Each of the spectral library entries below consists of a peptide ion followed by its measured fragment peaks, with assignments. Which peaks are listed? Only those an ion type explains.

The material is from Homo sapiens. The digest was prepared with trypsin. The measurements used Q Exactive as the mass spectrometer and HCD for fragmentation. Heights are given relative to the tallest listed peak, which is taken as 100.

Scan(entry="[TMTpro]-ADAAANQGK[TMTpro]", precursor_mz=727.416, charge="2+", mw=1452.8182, mz=np.array([101.0713,305.2141,348.2568,376.2513,451.3200,491.2785,508.3414,534.3206,562.3156,605.3577,619.3723,633.3528,636.4003,704.3900,718.9003,750.4437,818.4327,821.4801,892.5177,946.4899,963.5538,1003.5118,1078.5780]), rel=np.array([16,52,20,46,70,100,54,15,52,16,13,67,20,42,12,30,38,32,19,22,28,13,11]), annotation=["imm Q","intact tag","a1","b1","y1","b2","y2","a3","b3","a4","y3-NH3","b4","y3","b5","prec-NH3++","y4","b6","y5","y6","b7","y7","b8","y8"])
Match confidence: 0.99

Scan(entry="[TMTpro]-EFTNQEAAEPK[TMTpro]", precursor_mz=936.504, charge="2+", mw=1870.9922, mz=np.array([101.0713,216.0979,305.2139,406.2619,434.2568,451.3195,548.3724,553.3305,581.3250,654.3771,659.4044,664.3622,677.4150,682.3724,748.4517,796.4157,819.4890,896.4789,924.4752,948.5299,1025.5221,1053.5171,1107.5304,1124.5536,1195.5918,1324.6338]), rel=np.array([6,3,16,9,38,14,100,7,17,3,11,3,8,10,8,13,7,4,11,4,4,17,2,14,11,11]), annotation=["imm Q","internal-TN","intact tag","a1","b1","y1","y2","a2","b2","a3","y3-H2O","b3-H2O","y3","b3","y4","b4","y5","a5","b5","y6","a6","b6","b7-NH3","b7","b8","b9"])
Match confidence: 0.99

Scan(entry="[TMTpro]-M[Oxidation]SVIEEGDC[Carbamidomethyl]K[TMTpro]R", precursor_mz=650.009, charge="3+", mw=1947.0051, mz=np.array([102.0553,112.0871,175.1189,305.2141,384.2292,452.2502,470.2538,475.2833,534.7748,539.2819,574.3517,628.6760,638.3516,687.4358,705.3720,748.8878,750.4238,767.4512,816.4789,865.4517,939.4987,1068.5431,1117.5704,1197.5864,1310.6687,1496.7670]), rel=np.array([10,11,51,29,59,9,24,16,17,12,33,96,13,18,37,19,8,22,17,100,17,15,13,22,23,14]), annotation=["imm E","imm R-NH3","y1","intact tag","y3++","b1","y5++","b2-CH4SO","y6++","b2","b3-CH4SO","prec-CH4SO+++","b3","b4-CH4SO","y9++","y10++","y3-NH3","y3","b5-CH4SO","y4-NH3","y5","y6","b8-CH4SO","y7","y8","y10"])
Match confidence: 0.99